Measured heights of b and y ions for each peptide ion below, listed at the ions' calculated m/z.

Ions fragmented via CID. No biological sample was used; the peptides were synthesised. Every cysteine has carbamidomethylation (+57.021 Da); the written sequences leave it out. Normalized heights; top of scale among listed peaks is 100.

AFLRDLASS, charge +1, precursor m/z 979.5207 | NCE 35
332.197	1	b3
377.203	1	y4
488.298	31	b4
603.325	70	b5
648.331	10	y6
716.409	12	b6
761.415	25	y7
787.446	31	b7
874.478	100	b8
908.484	9	y8

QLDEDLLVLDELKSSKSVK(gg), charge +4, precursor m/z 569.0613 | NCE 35
242.150	1	b2
261.156	5	y1
357.177	1	b3
360.224	3	y2
375.211	1	y6^2
412.226	3	y10^3
439.259	1	y7^2
447.256	2	y3
449.921	22	y11^3
482.944	52	y12^3
486.219	2	b4
495.801	4	y8^2
520.638	46	y13^3
558.333	13	y14^3
560.322	17	y9^2
575.351	1	y4
596.675	11	y15^3
601.246	6	b5
609.663	2	b16^3
617.836	47	y10^2
638.674	1	b17^3
639.690	9	y16^3
662.383	2	y5
674.378	100	y11^2
678.032	32	y17^3
714.330	72	b6
715.727	26	y18^3
723.912	76	y12^2
749.415	3	y6
780.454	18	y13^2
827.415	12	b7
836.996	3	y14^2
894.509	5	y15^2
926.483	3	b8

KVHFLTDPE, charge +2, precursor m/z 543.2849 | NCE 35
228.171	2	b2
245.113	68	y2
360.140	10	y3
365.230	11	b3
421.232	4	b7^2
429.703	3	y7^2
461.188	7	y4
469.758	18	b8^2
479.237	4	y8^2
512.298	12	b4
574.272	7	y5
625.382	13	b5
721.340	62	y6
726.430	13	b6
841.457	100	b7
858.399	12	y7
938.509	5	b8
957.468	1	y8

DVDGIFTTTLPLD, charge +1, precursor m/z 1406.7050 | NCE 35
748.351	5	b7
760.409	6	y7
849.399	8	b8
907.477	3	y8
950.447	12	b9
1063.531	100	b10
1160.583	3	b11
1273.667	8	b12

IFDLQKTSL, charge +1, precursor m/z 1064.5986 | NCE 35
376.187	19	b3
448.277	20	y4
489.271	10	b4
576.335	8	y5
617.329	41	b5
689.419	15	y6
745.424	24	b6
804.446	11	y7
846.472	100	b7
933.504	52	b8
951.515	6	y8

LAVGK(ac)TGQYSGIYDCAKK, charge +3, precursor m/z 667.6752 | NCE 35
284.197	3	b3
341.218	1	b4
477.739	2	y8^2
506.276	2	y4
511.324	7	b5
521.255	1	y9^2
602.787	2	y10^2
612.372	2	b6
621.302	1	y5
695.327	20	y12^2
745.851	36	y13^2
784.366	3	y6
830.904	18	y14^2
859.414	83	y15^2
908.949	100	y16^2
944.467	15	y17^2
954.471	1	y8
1041.503	1	y9
1104.568	1	b11

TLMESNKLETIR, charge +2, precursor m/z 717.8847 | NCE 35
215.139	4	b2
288.203	2	y2
346.180	3	b3
389.251	14	y3
437.261	1	y7^2
459.242	2	b8^2
475.222	3	b4
480.777	8	y8^2
518.293	21	y4
545.299	8	y9^2
562.254	1	b5
574.287	1	b10^2
610.819	100	y10^2
630.829	1	b11^2
631.377	34	y5
667.361	13	y11^2
676.297	3	b6
759.472	14	y6
804.392	2	b7
873.515	17	y7
917.476	9	b8
960.547	42	y8
1046.519	11	b9
1089.590	29	y9
1147.566	2	b10
1220.630	25	y10
1260.650	5	b11

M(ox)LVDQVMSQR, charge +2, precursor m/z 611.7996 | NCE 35
175.119	1	y1
261.127	21	b2
303.178	5	y2
360.195	47	b3
390.210	59	y3
432.206	1	y7^2
475.222	12	b4
481.740	4	y8^2
521.250	53	y4
538.282	4	y9^2
603.281	43	b5
620.318	24	y5
702.349	23	b6
748.377	24	y6
833.390	29	b7
863.404	100	y7
920.422	5	b8
962.472	59	y8
1048.480	7	b9
1075.556	3	y9

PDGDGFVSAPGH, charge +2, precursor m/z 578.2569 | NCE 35
213.098	22	y2
270.108	9	b3
284.148	6	y6^2
310.151	96	y3
357.682	7	y7^2
381.188	26	y4
385.135	81	b4
386.193	14	y8^2
442.157	25	b5
443.706	35	y9^2
468.220	73	y5
529.731	15	y11^2
567.289	100	y6
589.225	26	b6
688.294	35	b7
714.357	48	y7
771.378	48	y8
775.326	12	b8
846.363	26	b9
886.405	8	y9
943.427	29	y10
1000.437	13	b11
1058.454	15	y11

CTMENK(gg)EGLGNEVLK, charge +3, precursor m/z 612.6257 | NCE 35
244.658	3	y4^2
260.197	4	y2
262.086	9	b2
359.265	4	y3
386.732	3	y7^2
393.126	5	b3
415.243	3	y8^2
439.678	6	b6^2
479.764	3	y9^2
488.308	4	y4
504.200	20	b7^2
522.169	12	b4
532.710	8	b8^2
589.252	18	b9^2
600.833	27	y10^2
602.351	8	y5
617.763	5	b10^2
636.212	10	b5
657.854	14	y11^2
659.372	88	y6
674.785	2	b11^2
722.376	13	y12^2
739.306	4	b12^2
772.456	18	y7
787.896	100	y13^2
829.478	66	y8
838.420	5	y14^2
845.382	7	b14^2
878.349	4	b6
958.520	13	y9
1007.392	3	b7
1064.414	2	b8

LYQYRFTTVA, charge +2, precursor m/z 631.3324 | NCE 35
189.123	2	y2
277.155	5	b2
290.171	4	y3
391.219	2	y4
405.213	6	b3
486.751	2	b7^2
493.259	8	y8^2
537.274	19	b8^2
538.287	6	y5
574.790	2	y9^2
586.809	100	b9^2
694.388	6	y6
724.378	11	b5
857.452	15	y7
871.446	7	b6
972.494	24	b7
985.510	17	y8
1073.542	22	b8

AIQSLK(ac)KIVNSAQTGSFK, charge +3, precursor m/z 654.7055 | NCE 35
294.181	4	y2
313.187	10	b3
334.174	2	y6^2
342.208	1	b6^2
381.213	11	y3
400.219	4	b4
406.255	12	b7^2
413.209	4	y8^2
438.235	14	y4
462.797	39	b8^2
470.230	19	y9^2
512.332	65	b9^2
513.303	52	b5
519.764	16	y10^2
539.282	21	y5
569.353	29	b10^2
576.306	3	y11^2
612.869	46	b11^2
640.354	31	y12^2
648.388	10	b12^2
667.341	40	y6
683.409	15	b6
712.417	12	b13^2
725.407	76	y13^2
738.378	30	y7
762.941	21	b14^2
781.949	21	y14^2
791.452	7	b15^2
811.504	16	b7
825.410	90	y8
834.968	10	b16^2
889.494	46	y16^2
908.502	8	b17^2
924.588	30	b8
939.453	100	y9
1023.656	19	b9
1038.521	12	y10
1137.699	3	b10
1151.605	2	y11
1224.731	1	b11

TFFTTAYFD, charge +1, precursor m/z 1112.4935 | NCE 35
444.177	4	y3
598.287	8	b5
616.261	11	y5
669.324	40	b6
717.309	11	y6
832.388	85	b7
864.377	21	y7
979.456	100	b8